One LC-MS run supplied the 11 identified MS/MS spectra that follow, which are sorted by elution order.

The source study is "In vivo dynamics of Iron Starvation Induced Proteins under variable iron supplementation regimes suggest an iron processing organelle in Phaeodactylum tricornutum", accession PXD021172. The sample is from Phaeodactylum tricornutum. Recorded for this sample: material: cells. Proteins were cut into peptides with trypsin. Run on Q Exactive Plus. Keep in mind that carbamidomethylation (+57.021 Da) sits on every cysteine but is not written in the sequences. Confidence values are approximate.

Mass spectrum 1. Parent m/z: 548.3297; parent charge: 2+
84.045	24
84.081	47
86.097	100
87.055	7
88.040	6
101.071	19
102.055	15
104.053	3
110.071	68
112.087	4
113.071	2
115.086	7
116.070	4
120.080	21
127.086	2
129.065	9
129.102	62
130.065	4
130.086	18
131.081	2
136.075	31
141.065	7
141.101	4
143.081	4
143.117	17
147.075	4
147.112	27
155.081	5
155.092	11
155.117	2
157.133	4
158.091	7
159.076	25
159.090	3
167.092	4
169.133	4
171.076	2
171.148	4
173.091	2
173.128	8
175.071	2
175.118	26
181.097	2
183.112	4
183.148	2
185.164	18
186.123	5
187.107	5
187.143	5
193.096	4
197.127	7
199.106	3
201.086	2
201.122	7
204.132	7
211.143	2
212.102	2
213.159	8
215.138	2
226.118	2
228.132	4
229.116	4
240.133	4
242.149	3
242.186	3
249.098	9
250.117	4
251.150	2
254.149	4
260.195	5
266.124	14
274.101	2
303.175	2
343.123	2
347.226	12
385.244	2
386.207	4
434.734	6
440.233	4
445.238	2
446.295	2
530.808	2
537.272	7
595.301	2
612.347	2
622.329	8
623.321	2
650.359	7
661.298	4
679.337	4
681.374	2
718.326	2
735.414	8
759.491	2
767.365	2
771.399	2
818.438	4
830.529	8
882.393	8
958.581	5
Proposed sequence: HQATVLVSLK
Conf.: 0.99
Molecular formula: C49H86N14O14
Precursor error: +0.0 ppm
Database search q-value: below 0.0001
Protein's organism: Phaeodactylum tricornutum
Stretches of unproven order: T4-V5
Ions assigned: {"immonium L/I": 86.097, "immonium H": 110.071, "y1-18": 129.102, "immonium K-17": 84.081, "y1": 147.112, "immonium Q-17": 84.045, "immonium Q": 101.071, "y1-17": 130.086, "b2": 266.124, "y3": 347.226, "b2-17": 249.098, "y8": 830.529, "b6": 650.359, "b5": 537.272, "y2": 260.195, "y9": 958.581, "b8-18": 818.438, "y2-18": 242.186, "y4": 446.295, "int. ATVL": 385.244, "y7": 759.491}

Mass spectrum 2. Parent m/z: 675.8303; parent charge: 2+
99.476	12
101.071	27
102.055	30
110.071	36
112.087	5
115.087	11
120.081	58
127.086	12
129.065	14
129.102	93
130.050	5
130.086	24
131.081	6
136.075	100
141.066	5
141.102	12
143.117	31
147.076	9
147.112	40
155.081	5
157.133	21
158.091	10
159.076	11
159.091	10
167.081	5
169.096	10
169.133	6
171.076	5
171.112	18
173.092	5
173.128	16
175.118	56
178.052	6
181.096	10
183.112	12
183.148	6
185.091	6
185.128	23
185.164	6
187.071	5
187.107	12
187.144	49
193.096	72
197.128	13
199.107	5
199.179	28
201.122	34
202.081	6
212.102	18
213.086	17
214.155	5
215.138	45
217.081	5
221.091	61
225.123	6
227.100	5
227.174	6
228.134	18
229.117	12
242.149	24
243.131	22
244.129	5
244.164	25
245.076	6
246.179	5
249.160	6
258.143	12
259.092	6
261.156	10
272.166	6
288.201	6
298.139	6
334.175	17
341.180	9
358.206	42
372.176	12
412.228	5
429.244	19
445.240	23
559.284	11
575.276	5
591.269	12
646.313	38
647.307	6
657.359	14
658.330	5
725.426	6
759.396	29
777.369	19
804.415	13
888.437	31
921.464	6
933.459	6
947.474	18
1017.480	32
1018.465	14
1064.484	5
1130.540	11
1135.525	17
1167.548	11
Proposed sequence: GYLEELSNSPNK
Conf.: 0.99
Molecular formula: C58H91N15O22
Precursor error: -0.2 ppm
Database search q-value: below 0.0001
Protein's organism: Phaeodactylum tricornutum
Stretches of unproven order: G1-Y2
Ions assigned: {"immonium Y": 136.075, "y1-18": 129.102, "a2": 193.096, "b2": 221.091, "y3": 358.206, "y1": 147.112, "y6": 646.313, "y9": 1017.480, "y8": 888.437, "immonium E": 102.055, "y7": 759.396, "y1-17": 130.086, "y4": 445.240, "b3": 334.175, "int. LEE": 372.176, "y5": 559.284, "y2": 261.156, "y3-17": 341.180, "y2-17": 244.129}

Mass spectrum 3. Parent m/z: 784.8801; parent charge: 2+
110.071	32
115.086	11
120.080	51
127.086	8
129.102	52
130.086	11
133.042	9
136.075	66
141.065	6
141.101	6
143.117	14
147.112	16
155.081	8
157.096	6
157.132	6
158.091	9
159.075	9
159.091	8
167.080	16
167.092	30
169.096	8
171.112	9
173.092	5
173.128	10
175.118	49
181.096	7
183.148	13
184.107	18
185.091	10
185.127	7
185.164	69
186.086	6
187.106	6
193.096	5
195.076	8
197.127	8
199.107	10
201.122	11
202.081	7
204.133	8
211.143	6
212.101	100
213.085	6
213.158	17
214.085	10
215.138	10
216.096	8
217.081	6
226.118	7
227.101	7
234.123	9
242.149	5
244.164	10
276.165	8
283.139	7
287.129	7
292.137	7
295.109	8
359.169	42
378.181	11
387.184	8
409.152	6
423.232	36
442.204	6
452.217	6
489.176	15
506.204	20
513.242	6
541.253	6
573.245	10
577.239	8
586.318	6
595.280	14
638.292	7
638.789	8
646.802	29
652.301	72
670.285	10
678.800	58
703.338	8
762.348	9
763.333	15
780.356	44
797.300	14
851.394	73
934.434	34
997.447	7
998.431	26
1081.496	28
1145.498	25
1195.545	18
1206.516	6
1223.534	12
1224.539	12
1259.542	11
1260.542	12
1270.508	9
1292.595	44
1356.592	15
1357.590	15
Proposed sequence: VIPNFM(ox)AQGGDFTR
Conf.: 0.99
Molecular formula: C69H105N19O21S
Precursor error: +0.2 ppm
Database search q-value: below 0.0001
Protein's organism: Phaeodactylum tricornutum
Stretches of unproven order: V1-I2, G10-D11
Ions assigned: {"y8": 851.394, "y6": 652.301, "a2": 185.164, "y12^2+": 678.800, "immonium F": 120.080, "y1": 175.118, "y12-64": 1292.595, "y7": 780.356, "int. PNF": 359.169, "y3": 423.232, "y9-64": 934.434, "y12-64^2+": 646.802, "y10-64": 1081.496, "y9": 998.431, "y10": 1145.498, "int. PNFM(ox)": 506.204, "y11-64": 1195.545, "b2": 213.158, "y7-17": 763.333, "y12 isotope": 1357.590, "y12": 1356.592, "y5": 595.280, "y11 isotope": 1260.542, "y11": 1259.542, "y12-17^2+": 670.285, "y7-18": 762.348, "y1-17": 158.091, "y2": 276.165, "int. PNFM(ox)A": 577.239, "int. NFM(ox)": 409.152}

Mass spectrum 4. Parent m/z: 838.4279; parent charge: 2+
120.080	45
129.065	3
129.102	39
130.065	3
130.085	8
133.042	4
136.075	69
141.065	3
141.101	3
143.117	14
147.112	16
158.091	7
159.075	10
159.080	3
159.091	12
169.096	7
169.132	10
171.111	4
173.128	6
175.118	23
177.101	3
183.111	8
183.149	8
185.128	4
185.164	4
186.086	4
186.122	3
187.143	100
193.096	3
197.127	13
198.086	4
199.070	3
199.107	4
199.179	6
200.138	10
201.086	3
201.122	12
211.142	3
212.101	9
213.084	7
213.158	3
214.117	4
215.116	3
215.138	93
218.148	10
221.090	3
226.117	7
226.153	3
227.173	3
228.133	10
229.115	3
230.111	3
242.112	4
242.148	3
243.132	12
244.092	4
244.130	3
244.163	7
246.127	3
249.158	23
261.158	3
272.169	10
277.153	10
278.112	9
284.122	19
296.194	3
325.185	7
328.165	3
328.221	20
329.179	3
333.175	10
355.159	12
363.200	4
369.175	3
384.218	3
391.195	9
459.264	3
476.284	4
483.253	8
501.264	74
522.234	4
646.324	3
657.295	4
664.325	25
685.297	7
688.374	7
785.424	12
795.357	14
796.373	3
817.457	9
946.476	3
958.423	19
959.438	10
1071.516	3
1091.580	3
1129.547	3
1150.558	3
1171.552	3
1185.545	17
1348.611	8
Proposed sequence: TILYGGIYMYPADAK
Conf.: 0.99
Molecular formula: C79H118N16O22S
Precursor error: +5.1 ppm
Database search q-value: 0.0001
Protein's organism: Phaeodactylum tricornutum
Stretches of unproven order: T1-I2, P11-A12
Ions assigned: {"a2": 187.143, "b2": 215.138, "y5": 501.264, "immonium Y": 136.075, "y1-18": 129.102, "y6": 664.325, "int. LY-28": 249.158, "b3": 328.221, "y8": 958.423, "int. PAD": 284.122, "y11": 1185.545, "y1": 147.112, "y7": 795.357, "int. GI-28": 143.117, "b2-18": 197.127, "int. PADA": 355.159, "y2-17": 201.122, "y2": 218.148, "int. LY": 277.153, "y3": 333.175, "int. GGI": 228.133, "y2-18": 200.138, "int. LYGG": 391.195, "int. YGG": 278.112, "y12": 1348.611, "y5-18": 483.253, "y1-17": 130.085, "int. PA": 169.096, "int. IL-28": 199.179, "int. GI": 171.111, "int. IL": 227.173, "y9": 1071.516, "int. PA-28": 141.101, "y6-18": 646.324, "int. YG": 221.090, "int. YG-28": 193.096}

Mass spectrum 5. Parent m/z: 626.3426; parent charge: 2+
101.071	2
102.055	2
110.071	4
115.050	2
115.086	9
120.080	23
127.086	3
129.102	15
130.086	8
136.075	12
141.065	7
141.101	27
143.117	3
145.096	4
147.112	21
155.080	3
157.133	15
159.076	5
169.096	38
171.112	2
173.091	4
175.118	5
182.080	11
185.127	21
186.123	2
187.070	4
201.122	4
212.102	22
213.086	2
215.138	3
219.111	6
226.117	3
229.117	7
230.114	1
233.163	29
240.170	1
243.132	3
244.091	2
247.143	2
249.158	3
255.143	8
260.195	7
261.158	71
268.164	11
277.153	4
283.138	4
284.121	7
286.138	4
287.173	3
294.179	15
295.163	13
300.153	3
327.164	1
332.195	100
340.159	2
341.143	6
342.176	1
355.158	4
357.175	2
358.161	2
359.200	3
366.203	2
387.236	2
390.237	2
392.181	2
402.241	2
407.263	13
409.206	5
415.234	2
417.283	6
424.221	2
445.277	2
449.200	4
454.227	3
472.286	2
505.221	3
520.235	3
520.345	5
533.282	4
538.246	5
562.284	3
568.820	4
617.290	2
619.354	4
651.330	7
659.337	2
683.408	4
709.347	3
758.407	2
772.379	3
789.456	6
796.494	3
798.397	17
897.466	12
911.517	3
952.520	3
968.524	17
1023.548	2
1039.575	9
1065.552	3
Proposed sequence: LDAYGLFLPSR
Conf.: 0.90
Other candidates: GGPAGDLYIFLK as its M+1 isotope, 0.05
Different peptides fit this precursor.
Molecular formula: C59H90N14O16
Precursor error: +3.8 ppm
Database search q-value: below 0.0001
Protein's organism: Phaeodactylum tricornutum
Stretches of unproven order: L1-D2, P9-S10
Ions assigned (best match): {"immonium F": 120.080, "immonium Y": 136.075, "b2": 229.117, "y7": 789.456, "y1": 175.118, "y5": 619.354, "a2": 201.122, "b5": 520.235, "y8": 952.520, "y3": 359.200, "b3": 300.153, "y9": 1023.548, "y4": 472.286, "y3-17": 342.176}
Another precursor seems to contribute: ADPAVFLEDFK, 2+, precursor 626.32. Ions: y1 147.112, b2 187.070, b3 284.121, y2 294.179, b4 355.158, y3 409.206, b5 454.227, y4 538.246, y5 651.330, y6 798.397, y7 897.466, y9 1065.552

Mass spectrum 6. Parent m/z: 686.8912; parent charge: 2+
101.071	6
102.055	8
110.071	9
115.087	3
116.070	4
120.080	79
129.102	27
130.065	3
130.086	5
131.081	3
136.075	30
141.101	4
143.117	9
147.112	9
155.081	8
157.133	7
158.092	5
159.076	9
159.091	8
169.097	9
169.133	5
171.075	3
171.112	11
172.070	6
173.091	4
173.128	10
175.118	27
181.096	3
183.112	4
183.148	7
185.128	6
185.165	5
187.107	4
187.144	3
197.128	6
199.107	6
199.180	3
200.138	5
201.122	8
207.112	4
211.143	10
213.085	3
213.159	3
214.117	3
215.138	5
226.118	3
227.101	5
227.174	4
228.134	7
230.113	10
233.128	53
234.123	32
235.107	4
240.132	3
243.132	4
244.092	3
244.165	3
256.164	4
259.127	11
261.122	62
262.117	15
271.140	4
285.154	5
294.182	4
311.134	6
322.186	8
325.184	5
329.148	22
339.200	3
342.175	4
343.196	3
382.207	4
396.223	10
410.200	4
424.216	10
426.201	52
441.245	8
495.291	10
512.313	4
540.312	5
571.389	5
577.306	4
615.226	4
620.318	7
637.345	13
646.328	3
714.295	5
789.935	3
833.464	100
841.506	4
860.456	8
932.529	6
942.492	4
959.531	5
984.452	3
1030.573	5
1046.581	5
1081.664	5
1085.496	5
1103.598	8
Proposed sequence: VGLGNVPVPAFFR
Conf.: 0.99
Molecular formula: C66H101N17O15
Precursor error: +1.1 ppm
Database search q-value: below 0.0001
Protein's organism: Phaeodactylum tricornutum
Stretches of unproven order: V1-L3, P7-V8, P9-F11
Ions assigned: {"y7": 833.464, "immonium F": 120.080, "a2": 129.102, "y1": 175.118, "y5": 637.345, "b5-17": 424.216, "b5": 441.245, "y10": 1103.598, "y2": 322.186, "int. GLG": 228.134, "y5-17": 620.318, "y8": 932.529, "b6": 540.312, "y9": 1046.581, "int. LGN": 285.154, "y1-17": 158.092, "int. GNV": 271.140, "a6": 512.313, "int. PVP": 294.182, "int. GLGN": 342.175}

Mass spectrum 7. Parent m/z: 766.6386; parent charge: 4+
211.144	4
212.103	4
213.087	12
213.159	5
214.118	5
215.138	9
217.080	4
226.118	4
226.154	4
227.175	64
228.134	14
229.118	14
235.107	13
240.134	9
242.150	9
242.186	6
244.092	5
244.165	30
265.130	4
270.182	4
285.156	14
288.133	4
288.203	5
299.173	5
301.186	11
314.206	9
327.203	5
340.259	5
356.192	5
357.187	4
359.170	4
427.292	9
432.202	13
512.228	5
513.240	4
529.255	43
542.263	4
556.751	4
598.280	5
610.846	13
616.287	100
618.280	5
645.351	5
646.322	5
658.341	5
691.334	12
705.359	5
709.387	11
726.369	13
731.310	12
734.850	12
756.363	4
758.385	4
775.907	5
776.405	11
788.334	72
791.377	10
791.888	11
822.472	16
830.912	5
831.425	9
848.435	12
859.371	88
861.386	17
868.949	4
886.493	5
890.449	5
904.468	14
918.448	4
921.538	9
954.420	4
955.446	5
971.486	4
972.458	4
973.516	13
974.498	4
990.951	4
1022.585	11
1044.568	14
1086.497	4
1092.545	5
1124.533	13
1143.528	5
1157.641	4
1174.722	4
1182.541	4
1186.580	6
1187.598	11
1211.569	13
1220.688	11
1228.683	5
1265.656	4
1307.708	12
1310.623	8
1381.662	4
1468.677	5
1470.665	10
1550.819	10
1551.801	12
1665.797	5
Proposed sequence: LLLSPNDDVREQAVWALGNIAGDSPPCR
Conf.: 0.99
Molecular formula: C132H211N39O43S
Precursor error: +0.3 ppm
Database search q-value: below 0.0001
Protein's organism: Phaeodactylum tricornutum
Stretches of unproven order: P5-V14, P26-R28
Ions assigned: {"y5": 616.287, "y8": 859.371, "y7": 788.334, "b2": 227.175, "y4": 529.255, "int. NI": 228.134, "int. LGN": 285.156, "b16^2+": 904.468, "y3": 432.202, "y6": 731.310, "b14": 1550.819, "b4": 427.292, "int. ALG": 242.150, "int. LLS": 314.206, "y13-17": 1310.623, "int. ALGN": 356.192, "y11": 1143.528, "y5-18": 598.280, "y4-17": 512.228, "int. AGD": 244.092, "b3": 340.259, "b14^2+": 775.907, "int. QAV": 299.173, "y9": 972.458, "b15^2+": 868.949, "y4^2+": 265.130, "int. PN": 212.103, "y10": 1086.497}

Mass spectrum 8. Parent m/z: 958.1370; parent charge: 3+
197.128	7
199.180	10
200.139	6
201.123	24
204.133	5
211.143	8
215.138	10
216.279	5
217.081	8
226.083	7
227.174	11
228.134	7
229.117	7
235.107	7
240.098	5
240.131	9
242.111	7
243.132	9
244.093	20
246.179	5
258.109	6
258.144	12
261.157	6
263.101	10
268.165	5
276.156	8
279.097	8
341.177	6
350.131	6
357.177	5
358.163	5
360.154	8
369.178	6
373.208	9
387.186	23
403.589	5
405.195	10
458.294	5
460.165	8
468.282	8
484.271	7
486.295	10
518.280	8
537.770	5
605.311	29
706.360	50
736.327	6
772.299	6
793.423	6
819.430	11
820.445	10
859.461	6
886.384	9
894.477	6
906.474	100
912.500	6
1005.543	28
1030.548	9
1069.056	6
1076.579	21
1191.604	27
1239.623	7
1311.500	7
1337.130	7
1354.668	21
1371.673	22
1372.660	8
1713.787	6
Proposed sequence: LLTGTPLSESEQDFYDAVSITSLEEK
Conf.: 0.99
Molecular formula: C126H198N28O48
Precursor error: -0.8 ppm
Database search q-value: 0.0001
Protein's organism: Phaeodactylum tricornutum
Stretches of unproven order: T3-T5, P6-E9, S10-F14, S19-I20, E25-K26
Ions assigned: {"y8": 906.474, "y6": 706.360, "y5": 605.311, "y9": 1005.543, "y11": 1191.604, "int. LS": 201.123, "y3-18": 387.186, "y10": 1076.579, "y12": 1354.668, "int. QD": 244.093, "y2-18": 258.144, "b2": 227.174, "a2": 199.180, "int. LT": 215.138, "int. DF": 263.101, "b5": 486.295, "y3": 405.195, "int. LTGT": 373.208, "int. LE": 243.132, "int. SEQD": 460.165, "int. YD": 279.097, "y4": 518.280, "int. PL": 211.143, "y2": 276.156, "b5-18": 468.282, "int. SE": 217.081, "int. DF-28": 235.107, "int. LT-18": 197.128, "int. YDA": 350.131, "b9": 912.500, "int. EQ": 258.109, "int. EQ-18": 240.098, "a5": 458.294, "int. TGTP": 357.177}

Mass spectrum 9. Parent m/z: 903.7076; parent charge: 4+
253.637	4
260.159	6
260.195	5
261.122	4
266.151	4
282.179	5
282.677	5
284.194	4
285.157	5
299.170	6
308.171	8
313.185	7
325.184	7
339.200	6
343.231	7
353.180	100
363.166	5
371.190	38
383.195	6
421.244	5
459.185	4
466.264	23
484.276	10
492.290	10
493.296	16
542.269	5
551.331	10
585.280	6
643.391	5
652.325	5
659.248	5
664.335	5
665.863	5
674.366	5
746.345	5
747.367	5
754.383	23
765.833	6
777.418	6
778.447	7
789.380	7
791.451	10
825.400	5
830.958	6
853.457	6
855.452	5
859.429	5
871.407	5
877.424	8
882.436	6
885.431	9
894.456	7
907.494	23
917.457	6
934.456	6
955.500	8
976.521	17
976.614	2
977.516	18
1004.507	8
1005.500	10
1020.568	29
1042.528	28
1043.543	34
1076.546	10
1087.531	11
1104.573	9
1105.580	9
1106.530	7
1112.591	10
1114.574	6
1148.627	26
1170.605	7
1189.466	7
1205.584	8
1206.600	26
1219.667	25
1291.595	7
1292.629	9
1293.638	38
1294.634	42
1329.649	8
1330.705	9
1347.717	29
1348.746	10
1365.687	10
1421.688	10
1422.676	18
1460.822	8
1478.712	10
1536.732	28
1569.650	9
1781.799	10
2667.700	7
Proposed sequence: ELQLVEVFHAYEEDSYAQIQAQLEQVHAVPK
Conf.: 0.90
Molecular formula: C163H247N41O52
Precursor error: +1.9 ppm
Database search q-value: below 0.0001
Protein's organism: Phaeodactylum tricornutum
Stretches of unproven order: E1-Q3, V5-V7, H9-Y11, E12-D14, S15-Q18, Q25-V26, H27-A28, V29-K31
Ions assigned: {"b3-18": 353.180, "b3": 371.190, "y12": 1347.717, "y9": 1020.568, "y10": 1148.627, "y11": 1219.667, "b4-18": 466.264, "y8": 907.494, "y5": 551.331, "b4": 484.276, "y23^3+": 885.431, "y12-17": 1330.705, "y17^2+": 955.500, "int. VHA": 308.171, "b11": 1329.649, "y18-17^2+": 1004.507, "y13": 1460.822, "y7": 778.447, "int. AQI": 313.185, "y3": 343.231, "y24^3+": 934.456, "y7^3+": 260.159, "y12^2+": 674.366, "int. YAQ": 363.166, "y12-17^2+": 665.863}

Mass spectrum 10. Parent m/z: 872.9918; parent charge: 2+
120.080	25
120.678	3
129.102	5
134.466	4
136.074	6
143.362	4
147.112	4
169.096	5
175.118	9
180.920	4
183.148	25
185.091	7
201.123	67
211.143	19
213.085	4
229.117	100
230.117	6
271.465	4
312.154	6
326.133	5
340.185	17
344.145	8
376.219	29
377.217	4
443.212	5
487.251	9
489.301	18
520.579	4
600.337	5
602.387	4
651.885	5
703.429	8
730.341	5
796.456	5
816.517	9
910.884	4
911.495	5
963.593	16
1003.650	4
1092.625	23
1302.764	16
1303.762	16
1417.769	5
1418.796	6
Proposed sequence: VEVDPIEFLTIITQK
Conf.: 0.99
Molecular formula: C81H133N17O25
Precursor error: +1.8 ppm
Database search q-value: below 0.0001
Protein's organism: Phaeodactylum tricornutum
Stretches of unproven order: V1-E2, V3-D4, P5-I6, T13-Q14
Ions assigned: {"b2": 229.117, "a2": 201.123, "y3": 376.219, "int. PI-28": 183.148, "immonium F": 120.080, "y9": 1092.625, "int. PI": 211.143, "y4": 489.301, "int. PIE": 340.185, "y11 isotope": 1303.762, "y11": 1302.764, "y8": 963.593, "int. PIEF": 487.251, "y7": 816.517, "y6": 703.429, "int. EVD": 344.145, "int. DP-28": 185.091, "int. VDP": 312.154, "int. EVD-18": 326.133, "y1-18": 129.102, "b4": 443.212, "int. PIEFL": 600.337, "y11^2+": 651.885, "int. DP": 213.085, "y5": 602.387, "y1": 147.112}

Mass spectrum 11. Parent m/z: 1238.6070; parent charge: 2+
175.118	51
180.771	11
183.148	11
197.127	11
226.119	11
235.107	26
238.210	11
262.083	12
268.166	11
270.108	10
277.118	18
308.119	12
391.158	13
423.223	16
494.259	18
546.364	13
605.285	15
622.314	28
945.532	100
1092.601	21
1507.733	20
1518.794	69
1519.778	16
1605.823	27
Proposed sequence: SFVFENM(ox)SPSELFPLIQAFEK
Conf.: 0.90
Molecular formula: C116H170N24O34S
Precursor error: -1.5 ppm
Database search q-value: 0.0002
Protein's organism: Phaeodactylum tricornutum
Stretches of unproven order: S1-F2, V3-M7, P9-L12, P14-I16, F19-K21
Ions assigned: {"y8": 945.532, "y13": 1518.794, "y5": 622.314, "y14": 1605.823, "b2": 235.107, "y9": 1092.601, "y4": 494.259, "int. FE": 277.118, "y3": 423.223, "y5-17": 605.285, "int. FEN": 391.158, "int. NM(ox)": 262.083}